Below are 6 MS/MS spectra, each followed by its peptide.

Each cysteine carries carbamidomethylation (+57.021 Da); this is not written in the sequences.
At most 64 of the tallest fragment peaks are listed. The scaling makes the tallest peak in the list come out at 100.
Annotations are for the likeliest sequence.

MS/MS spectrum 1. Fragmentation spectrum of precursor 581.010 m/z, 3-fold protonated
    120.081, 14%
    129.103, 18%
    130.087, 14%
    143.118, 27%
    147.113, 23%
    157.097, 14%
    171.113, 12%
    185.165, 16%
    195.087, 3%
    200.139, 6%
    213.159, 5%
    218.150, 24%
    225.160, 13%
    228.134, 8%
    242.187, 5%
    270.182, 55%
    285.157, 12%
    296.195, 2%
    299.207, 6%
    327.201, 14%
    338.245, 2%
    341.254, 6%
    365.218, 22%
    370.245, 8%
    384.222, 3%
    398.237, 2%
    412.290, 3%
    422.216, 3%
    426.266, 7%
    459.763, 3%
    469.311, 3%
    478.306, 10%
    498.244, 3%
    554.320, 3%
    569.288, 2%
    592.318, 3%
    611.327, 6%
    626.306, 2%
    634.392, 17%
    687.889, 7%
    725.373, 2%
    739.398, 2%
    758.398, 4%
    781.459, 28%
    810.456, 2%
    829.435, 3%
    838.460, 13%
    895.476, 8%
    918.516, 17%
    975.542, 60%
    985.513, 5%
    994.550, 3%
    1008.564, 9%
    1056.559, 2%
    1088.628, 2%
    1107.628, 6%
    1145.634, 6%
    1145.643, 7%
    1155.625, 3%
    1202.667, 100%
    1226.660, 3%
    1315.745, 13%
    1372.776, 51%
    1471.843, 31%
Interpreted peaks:
m/z 147.113: y1
m/z 218.150: y2
m/z 365.218: y3
m/z 478.306: y4
m/z 634.392: y6
m/z 781.459: y7
m/z 918.516: y8
m/z 459.763: y8^2
m/z 975.542: y9
m/z 1088.628: y10
m/z 1145.643: y11
m/z 1202.667: y12
m/z 1315.745: y13
m/z 1372.776: y14
m/z 1471.843: y15
m/z 157.097: b2
m/z 270.182: b3
m/z 1107.628: b12
m/z 554.320: b12^2
m/z 130.087: y1-NH3
m/z 200.139: y2-H2O
m/z 129.103: a2
m/z 242.187: a3
m/z 143.118: GI-CO internal
m/z 171.113: GI internal
m/z 185.165: IV-CO internal
m/z 195.087: GH internal
m/z 213.159: IV internal
m/z 228.134: GIG internal
m/z 285.157: GIGG internal
m/z 327.201: GIVG internal
m/z 120.081: imm F
Shortlist:
1. VGIVGIGGIGHFGVLFAK (confidence 99%)

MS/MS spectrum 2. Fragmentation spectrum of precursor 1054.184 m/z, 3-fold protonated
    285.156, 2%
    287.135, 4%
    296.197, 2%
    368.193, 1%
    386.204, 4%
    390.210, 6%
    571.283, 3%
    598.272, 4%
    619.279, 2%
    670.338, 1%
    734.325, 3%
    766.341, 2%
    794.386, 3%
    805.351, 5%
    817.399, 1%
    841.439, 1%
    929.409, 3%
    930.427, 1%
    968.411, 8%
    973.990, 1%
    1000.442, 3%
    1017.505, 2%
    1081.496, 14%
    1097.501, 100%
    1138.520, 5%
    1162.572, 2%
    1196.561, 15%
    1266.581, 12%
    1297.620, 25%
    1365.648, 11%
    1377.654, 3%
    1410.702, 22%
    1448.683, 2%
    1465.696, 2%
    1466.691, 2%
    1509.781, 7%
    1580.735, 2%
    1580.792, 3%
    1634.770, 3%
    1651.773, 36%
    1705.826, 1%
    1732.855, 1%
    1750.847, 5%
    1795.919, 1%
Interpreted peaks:
m/z 390.210: y3
m/z 619.279: y5
m/z 766.341: y6
m/z 929.409: y7
m/z 1000.442: y8
m/z 1097.501: y9
m/z 1196.561: y10
m/z 1297.620: y11
m/z 1410.702: y12
m/z 1509.781: y13
m/z 1580.792: y14
m/z 1795.919: y16
m/z 734.325: b6
m/z 805.351: b7
m/z 968.411: b8
m/z 1081.496: b9
m/z 1138.520: b10
m/z 598.272: b11^2
m/z 1266.581: b12
m/z 1365.648: b13
m/z 1466.691: b14
m/z 1580.735: b15
m/z 1651.773: b16
m/z 1750.847: b17
m/z 1017.505: b9-CH4SO
m/z 1448.683: b14-H2O
m/z 1634.770: b16-NH3
m/z 1732.855: b17-H2O
m/z 973.990: b19-H2O^2
m/z 1377.654: b26-NH3^2
m/z 285.156: NAV internal
m/z 287.135: TNA internal
m/z 386.204: AVTN internal
Shortlist:
1. M(+15.99)RETAEAYLGGAVTNAVITVPAYFNDSQR (confidence 99%)

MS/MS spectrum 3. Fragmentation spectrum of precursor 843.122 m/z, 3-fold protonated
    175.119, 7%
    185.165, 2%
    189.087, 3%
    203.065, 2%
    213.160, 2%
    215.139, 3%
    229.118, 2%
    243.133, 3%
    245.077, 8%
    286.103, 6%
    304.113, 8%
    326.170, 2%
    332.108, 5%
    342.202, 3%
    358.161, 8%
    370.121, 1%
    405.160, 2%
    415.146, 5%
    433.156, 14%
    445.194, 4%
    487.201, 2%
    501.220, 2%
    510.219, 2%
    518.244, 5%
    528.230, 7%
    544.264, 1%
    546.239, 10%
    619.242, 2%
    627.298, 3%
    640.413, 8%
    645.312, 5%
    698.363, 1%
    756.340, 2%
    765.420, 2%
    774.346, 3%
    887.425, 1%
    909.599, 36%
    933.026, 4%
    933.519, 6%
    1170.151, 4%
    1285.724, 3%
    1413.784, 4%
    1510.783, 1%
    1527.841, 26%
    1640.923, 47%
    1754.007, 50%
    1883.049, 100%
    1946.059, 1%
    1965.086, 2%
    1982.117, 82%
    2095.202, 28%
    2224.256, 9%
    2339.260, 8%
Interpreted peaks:
m/z 175.119: y1
m/z 640.413: y6
m/z 909.599: y8
m/z 1285.724: y11
m/z 1413.784: y12
m/z 1527.841: y13
m/z 1640.923: y14
m/z 1754.007: y15
m/z 1883.049: y16
m/z 1982.117: y17
m/z 2095.202: y18
m/z 2224.256: y19
m/z 2339.260: y20
m/z 1170.151: y20^2
m/z 189.087: b2
m/z 304.113: b3
m/z 433.156: b4
m/z 546.239: b5
m/z 645.312: b6
m/z 774.346: b7
m/z 933.026: y16-H2O^2
m/z 933.519: y16-NH3^2
m/z 1965.086: y17-NH3
m/z 286.103: b3-H2O
m/z 415.146: b4-H2O
m/z 528.230: b5-H2O
m/z 627.298: b6-H2O
m/z 756.340: b7-H2O
m/z 405.160: a4
m/z 518.244: a5
m/z 185.165: LV-CO internal
m/z 203.065: SD internal
m/z 213.160: LV internal
m/z 215.139: EL-CO internal
m/z 229.118: VE internal
m/z 243.133: EL internal
m/z 245.077: DE internal
m/z 332.108: SDE internal
m/z 342.202: ELV internal
m/z 358.161: DEL internal
m/z 445.194: SDEL internal
Shortlist:
1. TSDELVEIINQNFDLRPGVIVR (confidence 99%)

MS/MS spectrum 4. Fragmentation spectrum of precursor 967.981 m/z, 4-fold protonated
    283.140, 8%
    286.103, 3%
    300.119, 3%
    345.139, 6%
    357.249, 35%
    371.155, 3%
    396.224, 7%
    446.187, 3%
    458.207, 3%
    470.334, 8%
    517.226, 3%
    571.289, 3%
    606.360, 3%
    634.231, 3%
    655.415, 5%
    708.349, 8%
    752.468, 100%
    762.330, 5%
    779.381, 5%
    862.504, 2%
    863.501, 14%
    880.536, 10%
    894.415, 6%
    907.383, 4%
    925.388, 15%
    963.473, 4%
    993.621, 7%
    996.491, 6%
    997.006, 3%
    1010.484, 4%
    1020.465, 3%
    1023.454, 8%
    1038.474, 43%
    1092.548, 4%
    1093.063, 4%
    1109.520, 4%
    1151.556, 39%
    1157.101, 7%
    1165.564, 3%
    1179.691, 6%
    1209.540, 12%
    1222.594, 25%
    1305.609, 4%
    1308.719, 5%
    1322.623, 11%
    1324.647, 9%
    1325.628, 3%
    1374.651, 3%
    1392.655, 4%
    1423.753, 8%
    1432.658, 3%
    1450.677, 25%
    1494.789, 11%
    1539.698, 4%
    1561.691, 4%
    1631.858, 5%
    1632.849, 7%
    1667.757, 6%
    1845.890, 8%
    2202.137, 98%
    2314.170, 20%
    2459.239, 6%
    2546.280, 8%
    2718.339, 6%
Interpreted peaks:
m/z 357.249: y3
m/z 470.334: y4
m/z 655.415: y6
m/z 752.468: y7
m/z 880.536: y8
m/z 993.621: y9
m/z 1179.691: y10
m/z 1308.719: y11
m/z 1423.753: y12
m/z 1494.789: y13
m/z 1631.858: y14
m/z 996.491: y17^2
m/z 2202.137: y19
m/z 2459.239: y21
m/z 2546.280: y22
m/z 2718.339: y24
m/z 634.231: b7
m/z 762.330: b8
m/z 925.388: b9
m/z 1038.474: b10
m/z 1151.556: b11
m/z 1222.594: b12
m/z 1539.698: b15
m/z 1667.757: b16
m/z 863.501: y8-NH3
m/z 1093.063: y19-NH3^2
m/z 1157.101: y20-NH3^2
m/z 286.103: b3-H2O
m/z 907.383: b9-H2O
m/z 1020.465: b10-H2O
m/z 1392.655: b14-H2O
m/z 1010.484: a10
m/z 963.473: p-H2O^4
m/z 283.140: QPG internal
m/z 345.139: SEQ internal
m/z 396.224: LQPG internal
m/z 446.187: TSEQ internal
m/z 458.207: PLSC internal
m/z 571.289: PLSCL internal
m/z 606.360: PGQLPI internal
m/z 708.349: PLSCLH internal
m/z 1632.849: y14 M+1
Shortlist:
1. STDGSADKYLIATSEQPLSCLHADEWLQPGQLPIK (confidence 99%)

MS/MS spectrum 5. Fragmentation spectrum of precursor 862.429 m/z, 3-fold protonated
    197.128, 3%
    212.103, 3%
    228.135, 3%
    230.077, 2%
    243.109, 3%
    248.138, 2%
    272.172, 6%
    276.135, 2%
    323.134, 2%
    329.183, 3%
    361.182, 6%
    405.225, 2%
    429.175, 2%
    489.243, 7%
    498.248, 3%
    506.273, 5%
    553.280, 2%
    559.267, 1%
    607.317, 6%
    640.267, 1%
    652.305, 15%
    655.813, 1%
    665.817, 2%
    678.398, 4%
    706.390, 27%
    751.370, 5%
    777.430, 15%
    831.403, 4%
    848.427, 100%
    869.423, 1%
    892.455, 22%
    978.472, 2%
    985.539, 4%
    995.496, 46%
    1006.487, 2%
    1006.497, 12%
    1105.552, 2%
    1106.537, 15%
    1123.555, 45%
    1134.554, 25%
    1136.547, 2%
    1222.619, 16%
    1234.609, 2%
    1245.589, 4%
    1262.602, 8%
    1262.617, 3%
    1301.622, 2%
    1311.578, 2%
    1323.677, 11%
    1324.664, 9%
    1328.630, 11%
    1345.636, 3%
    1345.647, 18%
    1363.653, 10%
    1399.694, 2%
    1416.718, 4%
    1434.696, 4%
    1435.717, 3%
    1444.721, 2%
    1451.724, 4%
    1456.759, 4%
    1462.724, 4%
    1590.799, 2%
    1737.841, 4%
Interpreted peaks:
m/z 361.182: y3
m/z 489.243: y4
m/z 652.305: y5
m/z 751.370: y6
m/z 848.427: y7
m/z 995.496: y8
m/z 498.248: y8^2
m/z 1123.555: y9
m/z 1222.619: y10
m/z 1323.677: y11
m/z 1451.724: y12
m/z 405.225: b3
m/z 506.273: b4
m/z 607.317: b5
m/z 706.390: b6
m/z 777.430: b7
m/z 892.455: b8
m/z 1006.497: b9
m/z 1134.554: b10
m/z 1262.617: b11
m/z 1363.653: b12
m/z 1462.724: b13
m/z 1590.799: b14
m/z 1737.841: b15
m/z 869.423: b15^2
m/z 831.403: y7-NH3
m/z 978.472: y8-NH3
m/z 1105.552: y9-H2O
m/z 1106.537: y9-NH3
m/z 553.280: y9-H2O^2
m/z 1434.696: y12-NH3
m/z 559.267: b10-NH3^2
m/z 1245.589: b11-NH3
m/z 1345.647: b12-H2O
m/z 1444.721: b13-H2O
m/z 678.398: a6
m/z 197.128: PV internal
m/z 228.135: VQ internal
m/z 230.077: DN internal
m/z 243.109: NQ internal
m/z 248.138: QF-CO internal
m/z 276.135: QF internal
m/z 329.183: QTV internal
m/z 429.175: ADNQ internal
Shortlist:
1. RTFTTVADNQQTVQFPVYQGER (confidence 99%)

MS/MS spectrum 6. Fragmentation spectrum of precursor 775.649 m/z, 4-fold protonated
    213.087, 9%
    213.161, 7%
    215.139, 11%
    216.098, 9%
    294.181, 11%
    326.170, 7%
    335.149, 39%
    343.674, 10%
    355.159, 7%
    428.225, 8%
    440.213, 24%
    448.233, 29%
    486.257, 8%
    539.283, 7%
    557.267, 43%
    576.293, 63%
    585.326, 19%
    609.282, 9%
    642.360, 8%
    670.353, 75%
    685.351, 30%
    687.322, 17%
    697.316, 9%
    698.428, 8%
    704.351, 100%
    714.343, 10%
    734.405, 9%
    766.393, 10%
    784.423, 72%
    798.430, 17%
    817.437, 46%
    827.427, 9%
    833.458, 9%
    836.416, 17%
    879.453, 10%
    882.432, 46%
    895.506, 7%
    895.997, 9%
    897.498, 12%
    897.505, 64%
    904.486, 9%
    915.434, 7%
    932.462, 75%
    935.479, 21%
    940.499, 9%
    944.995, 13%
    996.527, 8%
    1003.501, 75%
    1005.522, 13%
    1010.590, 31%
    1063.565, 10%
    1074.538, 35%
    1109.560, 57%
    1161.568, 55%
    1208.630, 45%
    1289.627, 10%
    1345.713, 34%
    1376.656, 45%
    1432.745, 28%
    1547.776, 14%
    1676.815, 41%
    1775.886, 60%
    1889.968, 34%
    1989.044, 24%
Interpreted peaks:
m/z 335.149: y2
m/z 448.233: y3
m/z 576.293: y4
m/z 704.351: y5
m/z 817.437: y6
m/z 932.462: y7
m/z 1003.501: y8
m/z 1074.538: y9
m/z 1161.568: y10
m/z 1289.627: y11
m/z 1376.656: y12
m/z 685.351: b6
m/z 784.423: b7
m/z 897.505: b8
m/z 1010.590: b9
m/z 687.322: y5-NH3
m/z 915.434: y7-NH3
m/z 213.161: LV internal
m/z 216.098: SQ internal
m/z 486.257: KDEL internal
Shortlist:
1. AQKDELVLLGNSLENVSQSAADIQQICR (confidence 99%)

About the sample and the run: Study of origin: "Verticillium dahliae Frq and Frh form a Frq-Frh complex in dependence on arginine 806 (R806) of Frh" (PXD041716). The analysed material came from Verticillium dahliae JR2. Mycelia grown 2 days in simulated xylem medium in light; GFP-trap pull-down; chloroform-methanol extraction; trypsin digestion with RapiGest; StageTip cleanup; LC-MS/MS on Q Exactive HF (HCD); MaxQuant/Perseus label-free analysis. Protease for the digest: trypsin. Analysis was carried out on Q Exactive HF. Peaks come from MaxQuant's processed lists, in which most multiply charged fragments are given as 1+.